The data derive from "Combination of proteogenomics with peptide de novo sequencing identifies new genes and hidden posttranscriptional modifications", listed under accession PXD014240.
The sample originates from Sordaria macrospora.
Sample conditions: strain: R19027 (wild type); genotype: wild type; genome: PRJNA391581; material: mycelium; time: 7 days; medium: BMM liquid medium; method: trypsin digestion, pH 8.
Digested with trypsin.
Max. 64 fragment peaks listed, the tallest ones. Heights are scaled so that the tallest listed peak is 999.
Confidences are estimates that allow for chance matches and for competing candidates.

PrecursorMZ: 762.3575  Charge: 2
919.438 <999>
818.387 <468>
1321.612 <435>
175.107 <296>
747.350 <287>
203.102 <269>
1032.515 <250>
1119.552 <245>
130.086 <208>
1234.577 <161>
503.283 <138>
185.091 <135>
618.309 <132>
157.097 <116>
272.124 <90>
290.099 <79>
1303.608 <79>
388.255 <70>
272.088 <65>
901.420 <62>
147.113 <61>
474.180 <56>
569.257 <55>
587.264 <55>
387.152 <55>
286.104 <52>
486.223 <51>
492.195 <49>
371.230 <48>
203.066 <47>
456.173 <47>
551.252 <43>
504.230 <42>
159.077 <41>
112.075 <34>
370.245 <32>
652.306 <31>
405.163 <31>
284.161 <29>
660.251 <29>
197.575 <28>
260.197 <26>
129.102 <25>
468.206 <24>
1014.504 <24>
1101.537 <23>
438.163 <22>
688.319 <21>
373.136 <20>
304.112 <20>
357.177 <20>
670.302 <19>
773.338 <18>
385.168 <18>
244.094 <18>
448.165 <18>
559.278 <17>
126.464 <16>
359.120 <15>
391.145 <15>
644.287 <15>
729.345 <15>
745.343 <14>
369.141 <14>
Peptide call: TTSDSLTAEDDQLK [99%]
Mods: none | Chemical formula: C61H102N16O29 | Calculated monoisotopic mass: 1522.6999 Da | Precursor mass error: +0.4 ppm | Share of listed intensity explained: 88% | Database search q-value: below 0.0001 | From protein: Dynein light intermediate chain (SMACR_06004, A0A8S8ZEQ0) | Protein's organism: Sordaria macrospora | Measured neutral mass: 1522.700 Da
Peaks accounted for:
919.44,y8
818.39,y7
1321.61,y12
175.11,a2
747.35,y6
203.10,b2
1032.52,y9
1119.55,y10
130.09,y1-NH3
1234.58,y11
503.28,y4
185.09,b2-H2O
618.31,y5
272.12,b3-H2O
290.10,internal SDS
1303.61,y12-H2O
388.26,y3
272.09,internal SDS-H2O
901.42,y8-H2O
147.11,y1
474.18,b5-H2O
587.26,b6-H2O
387.15,b4-H2O
286.10,internal TSD-H2O
492.20,b5
371.23,y3-NH3
203.07,internal SD
370.25,y3-H2O
652.31,y12-H2O^2
405.16,b4
260.20,y2
129.10,y1-H2O
1014.50,y9-H2O
1101.54,y10-H2O
688.32,b7-H2O
304.11,internal TSD
357.18,internal DQL
244.09,internal DQ
359.12,internal DDQ
391.15,internal TSDS
729.35,y6-H2O